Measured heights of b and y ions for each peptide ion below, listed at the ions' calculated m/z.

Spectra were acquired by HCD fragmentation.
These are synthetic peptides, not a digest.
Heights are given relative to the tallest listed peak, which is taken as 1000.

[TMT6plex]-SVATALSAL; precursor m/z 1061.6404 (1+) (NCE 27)
772.477 [1000] = b6
659.393 [680] = b5
859.509 [650] = b7
930.546 [420] = b8
588.355 [360] = b4
487.308 [280] = b3
416.271 [220] = b2
317.202 [80] = b1

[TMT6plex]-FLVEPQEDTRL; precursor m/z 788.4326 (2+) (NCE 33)
389.251 [1000] = y3
718.434 [500] = b4
377.239 [280] = b1
490.323 [250] = b2
858.432 [230] = y7
589.391 [220] = b3
1187.615 [200] = b8
722.885 [70] = b10 2+
1086.543 [70] = y9
1199.627 [70] = y10
987.474 [60] = y8
504.278 [50] = y4
943.545 [30] = b6
1072.588 [30] = b7
288.203 [20] = y2

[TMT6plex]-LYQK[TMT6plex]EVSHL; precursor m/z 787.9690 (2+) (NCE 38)
560.842 [1000] = b5 2+
653.892 [850] = b7 2+
610.376 [820] = b6 2+
722.422 [740] = b8 2+
343.254 [730] = b1
269.161 [650] = y2
1120.677 [390] = b5
356.193 [320] = y3
1232.684 [280] = y8
506.318 [270] = b2
634.376 [260] = b3
1306.777 [190] = b7
496.321 [170] = b4 2+
941.562 [140] = y6
1219.745 [130] = b6
991.634 [110] = b4
1069.620 [70] = y7
584.304 [60] = y5
616.845 [60] = y8 2+
455.261 [50] = y4

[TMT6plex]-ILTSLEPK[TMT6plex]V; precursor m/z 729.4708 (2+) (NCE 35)
572.397 [1000] = y3
343.254 [570] = b1
886.545 [530] = b6
456.338 [360] = b2
670.931 [250] = b8 2+
1002.603 [250] = y7
1115.687 [240] = y8
701.440 [180] = y4
557.386 [170] = b3
644.418 [170] = b4
757.502 [150] = b5
901.556 [120] = y6
814.524 [110] = y5
475.344 [40] = y2

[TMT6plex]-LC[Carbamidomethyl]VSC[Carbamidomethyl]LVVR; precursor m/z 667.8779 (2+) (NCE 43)
175.119 [1000] = y1
849.416 [620] = b5
343.254 [560] = b1
503.285 [430] = b2
962.500 [370] = b6
992.502 [340] = y8
689.385 [310] = b4
602.353 [260] = b3
733.403 [130] = y6
832.471 [130] = y7
486.340 [120] = y4
274.187 [110] = y2
1061.568 [100] = b7
373.256 [80] = y3
646.370 [50] = y5

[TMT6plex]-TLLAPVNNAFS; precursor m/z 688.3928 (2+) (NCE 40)
628.423 [1000] = b4
557.386 [470] = b3
444.302 [240] = b2
824.544 [130] = b6
331.218 [100] = b1
253.118 [50] = y2
938.587 [50] = b7
725.476 [40] = b5
1052.630 [10] = b8

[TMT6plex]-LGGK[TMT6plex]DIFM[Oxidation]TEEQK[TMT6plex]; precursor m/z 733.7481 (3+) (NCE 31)
465.295 [1000] = b5 2+
595.371 [280] = b7 2+
376.276 [230] = y1
633.377 [210] = y3
928.995 [210] = y12 2+
521.837 [200] = b6 2+
762.419 [190] = y4
863.467 [190] = y5
504.334 [180] = y2
719.412 [180] = b9 2+
668.889 [170] = b8 2+
343.254 [160] = b1
783.934 [160] = b10 2+
848.455 [150] = b11 2+
1270.655 [130] = y8
912.484 [100] = b12 2+
1010.503 [80] = y6
407.781 [40] = b4 2+
1042.666 [40] = b6
400.276 [20] = b2